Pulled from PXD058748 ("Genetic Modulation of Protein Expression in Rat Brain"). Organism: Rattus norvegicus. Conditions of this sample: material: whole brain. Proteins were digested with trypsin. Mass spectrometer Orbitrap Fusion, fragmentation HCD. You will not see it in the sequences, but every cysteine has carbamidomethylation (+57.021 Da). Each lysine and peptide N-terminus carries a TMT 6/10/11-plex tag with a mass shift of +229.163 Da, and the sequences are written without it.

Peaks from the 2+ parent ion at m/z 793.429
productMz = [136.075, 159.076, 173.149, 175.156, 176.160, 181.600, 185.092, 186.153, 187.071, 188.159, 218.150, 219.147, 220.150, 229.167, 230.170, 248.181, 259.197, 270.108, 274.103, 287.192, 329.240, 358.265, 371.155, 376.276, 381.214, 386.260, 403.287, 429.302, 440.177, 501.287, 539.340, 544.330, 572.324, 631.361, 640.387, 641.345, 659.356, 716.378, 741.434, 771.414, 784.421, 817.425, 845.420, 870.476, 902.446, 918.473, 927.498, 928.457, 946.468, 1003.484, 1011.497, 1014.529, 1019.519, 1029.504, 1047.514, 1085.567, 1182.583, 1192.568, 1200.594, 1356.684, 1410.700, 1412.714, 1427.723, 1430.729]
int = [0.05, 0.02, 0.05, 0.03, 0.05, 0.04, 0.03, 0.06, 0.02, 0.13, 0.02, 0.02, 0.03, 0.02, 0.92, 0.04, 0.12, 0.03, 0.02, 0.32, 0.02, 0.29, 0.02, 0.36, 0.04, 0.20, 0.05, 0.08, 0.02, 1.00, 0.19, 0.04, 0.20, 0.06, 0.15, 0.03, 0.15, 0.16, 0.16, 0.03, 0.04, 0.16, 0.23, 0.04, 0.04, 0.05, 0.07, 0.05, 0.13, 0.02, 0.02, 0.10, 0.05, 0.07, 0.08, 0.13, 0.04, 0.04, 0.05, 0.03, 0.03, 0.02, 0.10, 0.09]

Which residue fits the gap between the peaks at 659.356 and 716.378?
A gap of 57.022 fits glycine (G), residue mass 57.021.

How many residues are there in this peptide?
Its length is 11 residues.

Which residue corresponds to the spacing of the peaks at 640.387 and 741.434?
A gap of 101.047 fits threonine (T), residue mass 101.048.

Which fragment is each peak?
376.276 -> y1 +K, 539.340 -> y2 +Y, 640.387 -> y3 +T, 741.434 -> y4 +T, 870.476 -> y5 +E, 927.498 -> y6 +G, 1014.529 -> y7 +S, 1085.567 -> y8 +A, 1200.594 -> y9 +D, 287.192 -> b1 +G, 386.260 -> b2 +V, 501.287 -> b3 +D, 572.324 -> b4 +A, 659.356 -> b5 +S, 716.378 -> b6 +G, 845.420 -> b7 +E, 946.468 -> b8 +T, 1047.514 -> b9 +T, 1182.583 -> y9-H2O, 641.345 -> b5-H2O, 928.457 -> b8-H2O, 1029.504 -> b9-H2O, 1192.568 -> b10-H2O, 259.197 -> a1, 358.265 -> a2, 544.330 -> a4, 631.361 -> a5, 817.425 -> a7, 918.473 -> a8, 1019.519 -> a9, 784.421 -> parent-H2O(2+), 159.076 -> internal AS, 187.071 -> internal DA, 274.103 -> internal DAS, 136.075 -> immonium Y, 230.170 -> cleaved tag

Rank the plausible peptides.
GVDASGETTYK, 0.99

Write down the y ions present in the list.
y1, y2, y3, y4, y5, y6, y7, y8 and y9.